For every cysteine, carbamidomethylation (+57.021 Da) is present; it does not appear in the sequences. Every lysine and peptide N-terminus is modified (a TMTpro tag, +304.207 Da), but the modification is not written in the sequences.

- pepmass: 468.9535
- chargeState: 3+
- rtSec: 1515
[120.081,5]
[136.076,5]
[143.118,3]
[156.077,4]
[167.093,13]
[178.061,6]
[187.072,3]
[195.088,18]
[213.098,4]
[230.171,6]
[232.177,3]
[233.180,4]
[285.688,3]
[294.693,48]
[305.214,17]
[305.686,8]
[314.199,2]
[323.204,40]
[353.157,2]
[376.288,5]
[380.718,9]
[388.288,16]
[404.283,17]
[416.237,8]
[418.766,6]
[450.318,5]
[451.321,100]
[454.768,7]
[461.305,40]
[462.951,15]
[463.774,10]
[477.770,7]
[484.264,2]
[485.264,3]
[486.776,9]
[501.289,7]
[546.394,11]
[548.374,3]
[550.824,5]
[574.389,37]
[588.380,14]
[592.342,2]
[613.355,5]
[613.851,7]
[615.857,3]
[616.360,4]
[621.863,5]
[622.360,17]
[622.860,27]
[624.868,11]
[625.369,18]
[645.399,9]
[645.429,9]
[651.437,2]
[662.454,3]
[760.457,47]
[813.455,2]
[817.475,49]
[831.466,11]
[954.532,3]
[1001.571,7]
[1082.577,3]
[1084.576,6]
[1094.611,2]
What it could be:
#1 VGIADGHK | confident
Modifications: only the fixed ones | Formula: C50[13C]14H107N13[15N]4O17 | Explained intensity: 71% | Protein: ATP-dependent 6-phosphofructokinase, platelet type (Pfkp, Q9WUA3) | Precursor neutral mass: 1403.839 Da | Residues whose order the peaks leave open: none
Fragment matches: {"int(GH-CO)": 167.093, "int(AD)": 187.072, "int(GH)": 195.088, "y2++": 294.693, "intact tag": 305.214, "y3++": 323.204, "a1": 376.288, "y4++": 380.718, "b1": 404.283, "y5++": 416.237, "y1": 451.321, "b2": 461.305, "precursor-H2O+++": 462.951, "y6-H2O++": 463.774, "b7++": 477.770, "y7++": 501.289, "a3": 546.394, "b3": 574.389, "y2": 588.380, "y3": 645.399, "b4": 645.429, "b5": 760.457, "y5-H2O": 813.455, "b6": 817.475, "y5": 831.466, "b7": 954.532, "y7": 1001.571}

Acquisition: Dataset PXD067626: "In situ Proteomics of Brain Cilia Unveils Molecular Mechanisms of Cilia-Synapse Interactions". Biological source: Mus musculus. Sample conditions: extract: streptavidin-enriched biotinylated proteins; fraction: fraction 6. The protein sample was treated with trypsin for digestion. The peptide ions were fragmented by HCD.